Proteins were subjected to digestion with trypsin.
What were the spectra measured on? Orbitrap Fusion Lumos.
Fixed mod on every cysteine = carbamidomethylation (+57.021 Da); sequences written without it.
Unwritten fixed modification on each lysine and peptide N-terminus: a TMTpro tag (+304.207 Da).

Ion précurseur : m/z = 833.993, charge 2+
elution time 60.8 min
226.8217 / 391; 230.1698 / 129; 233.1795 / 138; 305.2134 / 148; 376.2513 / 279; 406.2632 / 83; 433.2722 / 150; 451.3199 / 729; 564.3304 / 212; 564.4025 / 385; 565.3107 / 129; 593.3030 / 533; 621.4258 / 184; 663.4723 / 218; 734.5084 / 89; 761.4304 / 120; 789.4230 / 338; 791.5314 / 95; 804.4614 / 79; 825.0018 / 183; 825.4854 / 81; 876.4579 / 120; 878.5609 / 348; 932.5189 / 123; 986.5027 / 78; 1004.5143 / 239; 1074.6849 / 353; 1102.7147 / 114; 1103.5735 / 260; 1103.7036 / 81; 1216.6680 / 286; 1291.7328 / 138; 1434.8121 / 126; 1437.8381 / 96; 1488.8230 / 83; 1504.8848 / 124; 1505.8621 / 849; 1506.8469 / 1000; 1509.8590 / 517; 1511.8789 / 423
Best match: AGCPVSQVLK (near certain)
Modified residues: only the fixed ones | Formula: C61[13C]14H129N15[15N]4O20S | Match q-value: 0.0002 | Observed mass: 1665.971 Da | Residues whose order the peaks leave open: P4-V5
Assignments: 305.2134 = tag ion; 376.2513 = b1; 433.2722 = b2; 451.3199 = y1; 564.4025 = y2; 565.3107 = a3; 593.3030 = b3; 663.4723 = y3; 761.4304 = a5; 789.4230 = b5; 791.5314 = y4; 825.4854 = precursor-NH3++; 876.4579 = b6; 878.5609 = y5; 986.5027 = b7-H2O; 1004.5143 = b7; 1074.6849 = y7; 1103.5735 = b8; 1216.6680 = b9; 1291.7328 = y9